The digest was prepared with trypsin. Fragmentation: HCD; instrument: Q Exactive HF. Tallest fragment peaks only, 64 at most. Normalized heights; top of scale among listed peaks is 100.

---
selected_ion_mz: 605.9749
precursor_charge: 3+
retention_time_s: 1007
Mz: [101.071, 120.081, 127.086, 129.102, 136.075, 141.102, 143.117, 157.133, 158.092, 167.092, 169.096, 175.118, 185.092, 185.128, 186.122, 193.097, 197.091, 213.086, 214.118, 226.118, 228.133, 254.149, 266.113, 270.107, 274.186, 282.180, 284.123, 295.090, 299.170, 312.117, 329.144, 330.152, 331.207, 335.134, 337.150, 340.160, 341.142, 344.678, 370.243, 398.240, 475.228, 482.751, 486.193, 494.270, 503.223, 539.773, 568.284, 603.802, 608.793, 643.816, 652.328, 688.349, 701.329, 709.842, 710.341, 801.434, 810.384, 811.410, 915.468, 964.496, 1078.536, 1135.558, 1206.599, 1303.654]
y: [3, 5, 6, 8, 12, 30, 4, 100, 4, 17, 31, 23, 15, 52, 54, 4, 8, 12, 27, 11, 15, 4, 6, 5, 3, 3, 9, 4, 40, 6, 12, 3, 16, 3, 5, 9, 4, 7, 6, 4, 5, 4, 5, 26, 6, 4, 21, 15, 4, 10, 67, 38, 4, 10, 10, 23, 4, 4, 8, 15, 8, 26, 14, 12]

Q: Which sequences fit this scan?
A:
- ALNVDPAGNYIH(+57.02)YGVR, 90%

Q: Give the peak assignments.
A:
136.075 → imm(Y)
141.102 → internal-PA-CO
157.133 → a2
158.092 → y1-NH3
169.096 → internal-PA
175.118 → y1
185.092 → internal-DP-CO
185.128 → b2
186.122 → internal-NV-CO
213.086 → internal-DP
214.118 → internal-NV
226.118 → internal-PAG
228.133 → internal-LN
274.186 → y2
284.123 → internal-DPA
299.170 → b3
329.144 → internal-NVD
331.207 → y3
335.134 → internal-GNY
340.160 → internal-PAGN
341.142 → internal-DPAG
344.678 → y5 2+
370.243 → a4
398.240 → b4
482.751 → y7 2+
494.270 → y4
503.223 → internal-PAGNY
539.773 → y8 2+
568.284 → y9 2+
603.802 → y10 2+
643.816 → y11-NH3 2+
652.328 → y11 2+
688.349 → y5
701.329 → y12-NH3 2+
709.842 → y12 2+
710.341 → y12 2+ isotope
801.434 → y6
964.496 → y7
1078.536 → y8
1135.558 → y9
1206.599 → y10
1303.654 → y11

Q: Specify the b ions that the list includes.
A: b2, b3 and b4.

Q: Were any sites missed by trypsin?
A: None present.

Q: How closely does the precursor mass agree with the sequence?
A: The expected m/z is 605.9761, making the error -1.9 ppm.